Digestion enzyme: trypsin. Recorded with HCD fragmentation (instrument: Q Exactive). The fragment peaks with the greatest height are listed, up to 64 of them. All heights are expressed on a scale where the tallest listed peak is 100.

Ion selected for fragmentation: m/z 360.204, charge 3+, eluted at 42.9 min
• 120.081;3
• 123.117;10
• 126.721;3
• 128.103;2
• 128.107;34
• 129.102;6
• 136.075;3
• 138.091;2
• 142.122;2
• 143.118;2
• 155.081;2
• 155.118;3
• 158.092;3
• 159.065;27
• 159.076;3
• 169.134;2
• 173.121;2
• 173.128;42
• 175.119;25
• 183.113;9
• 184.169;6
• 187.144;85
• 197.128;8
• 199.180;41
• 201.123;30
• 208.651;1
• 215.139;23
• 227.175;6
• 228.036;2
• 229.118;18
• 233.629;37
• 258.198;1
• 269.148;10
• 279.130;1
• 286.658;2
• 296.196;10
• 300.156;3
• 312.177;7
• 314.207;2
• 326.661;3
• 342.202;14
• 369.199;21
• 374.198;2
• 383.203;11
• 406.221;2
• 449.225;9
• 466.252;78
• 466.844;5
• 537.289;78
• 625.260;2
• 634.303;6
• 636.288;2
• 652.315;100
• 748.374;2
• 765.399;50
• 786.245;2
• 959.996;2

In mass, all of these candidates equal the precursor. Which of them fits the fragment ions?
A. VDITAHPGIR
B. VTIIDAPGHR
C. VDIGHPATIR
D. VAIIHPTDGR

Candidate B: VTIIDAPGHR.

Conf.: 0.99
Fragment assignments: 175.119 -> y1+, 312.177 -> y2+, 369.199 -> y3+, 466.252 -> y4+, 233.629 -> y4++, 537.289 -> y5+, 269.148 -> y5++, 652.315 -> y6+, 326.661 -> y6++, 765.399 -> y7+, 383.203 -> y7++, 201.123 -> b2+, 314.207 -> b3+, 158.092 -> y1-NH3+, 449.225 -> y4-NH3+, 634.303 -> y6-H2O+, 748.374 -> y7-NH3+, 374.198 -> y7-H2O++, 183.113 -> b2-H2O+, 296.196 -> b3-H2O+, 173.128 -> a2+, 155.081 -> internal PG, 187.144 -> internal TI-CO, 197.128 -> internal TI-H2O, 199.180 -> internal II-CO, 215.139 -> internal TI, 227.175 -> internal II, 229.118 -> internal ID, 300.156 -> internal IDA, 342.202 -> internal IID